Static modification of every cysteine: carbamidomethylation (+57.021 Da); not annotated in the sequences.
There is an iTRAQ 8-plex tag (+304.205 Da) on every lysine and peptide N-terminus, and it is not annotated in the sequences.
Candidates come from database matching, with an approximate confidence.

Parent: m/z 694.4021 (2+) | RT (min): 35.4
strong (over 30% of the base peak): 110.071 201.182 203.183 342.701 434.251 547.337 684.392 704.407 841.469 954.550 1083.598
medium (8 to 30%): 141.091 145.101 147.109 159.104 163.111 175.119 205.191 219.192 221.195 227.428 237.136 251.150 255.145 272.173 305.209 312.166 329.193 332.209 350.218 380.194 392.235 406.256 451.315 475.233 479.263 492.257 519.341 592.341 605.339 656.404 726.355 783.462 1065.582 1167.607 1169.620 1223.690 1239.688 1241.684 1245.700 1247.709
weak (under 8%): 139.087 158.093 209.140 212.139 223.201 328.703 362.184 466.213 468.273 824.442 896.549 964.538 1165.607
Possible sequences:
1) ELHVLYGPR [confident]
Elemental formula: C57[13C]7H102N17[15N]O16 | Calculated monoisotopic mass: 1386.7926 Da | Error: -2.2 ppm | Share of listed intensity explained: 50% | Bond coverage: 8 of 8 | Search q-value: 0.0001 | Neutral mass: 1386.790 Da | Order not shown by the fragments: none
Assigned peaks: 434.251 [b1], 954.550 [y8], 110.071 [imm. H], 841.469 [y7], 547.337 [b2], 704.407 [y6], 684.392 [b3], 312.166 [y3-NH3], 605.339 [y5], 255.145 [y2-NH3], 350.218 [int. LHV], 656.404 [a3], 492.257 [y4], 392.235 [b4++], 329.193 [y3], 175.119 [y1], 783.462 [b4], 237.136 [int. HV], 475.233 [y4-NH3], 251.150 [int. LH], 519.341 [a2], 406.256 [a1], 272.173 [y2], 305.209 [tag ion], 896.549 [b5], 824.442 [y7-NH3], 209.140 [int. HV-CO], 158.093 [y1-NH3]

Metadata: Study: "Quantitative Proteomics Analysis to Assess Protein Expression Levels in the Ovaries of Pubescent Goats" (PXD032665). Species sampled: Capra hircus. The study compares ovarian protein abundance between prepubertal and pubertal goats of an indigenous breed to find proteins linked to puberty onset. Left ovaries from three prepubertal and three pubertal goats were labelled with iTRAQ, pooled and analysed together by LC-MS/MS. Sample details: strain: Anhui white goat; material: ovary; itraq mix: prepubertal and pubertal ovaries. Digestion was done with trypsin. Instrument: Q Exactive HF.